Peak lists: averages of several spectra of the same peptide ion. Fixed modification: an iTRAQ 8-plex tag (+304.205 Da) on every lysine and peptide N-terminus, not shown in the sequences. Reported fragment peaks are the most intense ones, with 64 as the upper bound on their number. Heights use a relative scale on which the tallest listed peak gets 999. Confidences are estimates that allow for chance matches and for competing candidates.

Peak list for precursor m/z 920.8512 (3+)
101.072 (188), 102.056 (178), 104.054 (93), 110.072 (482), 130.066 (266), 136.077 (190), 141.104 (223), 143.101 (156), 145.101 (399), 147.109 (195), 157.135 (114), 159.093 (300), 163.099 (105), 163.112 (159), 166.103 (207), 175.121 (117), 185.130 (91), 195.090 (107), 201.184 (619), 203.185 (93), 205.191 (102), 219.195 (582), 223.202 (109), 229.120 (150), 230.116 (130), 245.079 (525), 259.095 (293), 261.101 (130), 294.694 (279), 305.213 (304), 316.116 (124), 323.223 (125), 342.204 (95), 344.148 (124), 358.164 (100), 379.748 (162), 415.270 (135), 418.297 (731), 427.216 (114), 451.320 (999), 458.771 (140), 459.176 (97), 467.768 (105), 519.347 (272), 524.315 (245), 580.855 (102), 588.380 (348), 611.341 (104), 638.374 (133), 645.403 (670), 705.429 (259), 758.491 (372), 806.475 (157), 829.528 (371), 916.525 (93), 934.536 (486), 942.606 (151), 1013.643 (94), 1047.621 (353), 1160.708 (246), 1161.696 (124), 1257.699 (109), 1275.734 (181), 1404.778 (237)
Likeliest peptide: LTWTQLLDEVDEALALGHK
Probability: 99%
Formula: C111[13C]14H202N30[15N]2O37
Share of listed intensity explained: 65%
Interpreted peaks:
101.072	imm Q
102.056	imm E
110.072	imm H
157.135	int AL-CO
159.093	imm W
185.130	int AL
195.090	int GH
229.120	int LD
230.116	int TQ
245.079	int DE
294.694	y2(2+)
305.213	intact tag
316.116	int DEA
342.204	int LLD
344.148	int DEV
358.164	int LDE
379.748	y4(2+)
415.270	y5(2+)
418.297	b1
451.320	y1
459.176	int DEVD
519.347	b2
588.380	y2
645.403	y3
705.429	b3
758.491	y4
806.475	b4
829.528	y5
916.525	b5-H2O
934.536	b5
942.606	y6
1013.643	y7
1047.621	b6
1160.708	b7
1161.696	b7 isotope
1275.734	b8
1404.778	b9

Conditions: The sample derives from Escherichia coli. Fragmentation technique: HCD.